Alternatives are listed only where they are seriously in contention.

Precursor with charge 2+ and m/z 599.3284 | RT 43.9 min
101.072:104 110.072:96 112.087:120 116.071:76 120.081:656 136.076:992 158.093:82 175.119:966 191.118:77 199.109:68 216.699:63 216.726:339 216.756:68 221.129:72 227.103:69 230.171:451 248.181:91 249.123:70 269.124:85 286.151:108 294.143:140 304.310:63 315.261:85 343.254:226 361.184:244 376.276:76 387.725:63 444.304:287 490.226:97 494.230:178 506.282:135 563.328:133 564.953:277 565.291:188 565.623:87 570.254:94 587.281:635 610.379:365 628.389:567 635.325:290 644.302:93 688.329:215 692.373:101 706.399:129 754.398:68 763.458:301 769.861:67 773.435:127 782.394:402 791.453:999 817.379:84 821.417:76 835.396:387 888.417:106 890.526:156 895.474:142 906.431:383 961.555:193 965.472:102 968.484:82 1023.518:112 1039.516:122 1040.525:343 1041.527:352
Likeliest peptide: [+229.1629]-FEEFLQR - 99%
Modified residues: a TMT 6/10/11-plex tag on the N-terminus | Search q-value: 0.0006 | Species: Rattus norvegicus | Observed mass: 1196.642 Da | Order taken from the database: none
Matched peaks: 101.072 imm. Q, 112.087 imm. R-17, 120.081 imm. F, 158.093 y1-17, 175.119 y1, 230.171 intact tag, 286.151 y2-17, 506.282 b2, 563.328 y4, 635.325 b3, 692.373 y5, 754.398 a4, 782.394 b4, 821.417 y6, 895.474 b5
Probable co-eluting peptide: [+229.1629]-ITPSYVAFTPEGER, 3+, precursor 599.32. Ions: 361.184 y3, 444.304 b2, 490.226 y4, 587.281 y5, 628.389 b4, 688.329 y6, 791.453 b5, 835.396 y7, 890.526 b6, 906.431 y8, 961.555 b7

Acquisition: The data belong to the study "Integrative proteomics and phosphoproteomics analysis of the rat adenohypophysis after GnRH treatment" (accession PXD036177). Sample species: Rattus norvegicus. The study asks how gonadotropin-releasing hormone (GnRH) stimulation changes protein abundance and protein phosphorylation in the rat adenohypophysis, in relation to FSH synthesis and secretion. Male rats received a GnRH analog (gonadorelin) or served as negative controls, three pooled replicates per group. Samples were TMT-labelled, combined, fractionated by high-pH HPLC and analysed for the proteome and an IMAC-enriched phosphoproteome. The sample: material: adenohypophysis; multiplexed conditions: negative control and GnRH (gonadorelin) treated. Enzyme used for proteolysis: trypsin. Note that the data were acquired on Q Exactive HF with HCD fragmentation.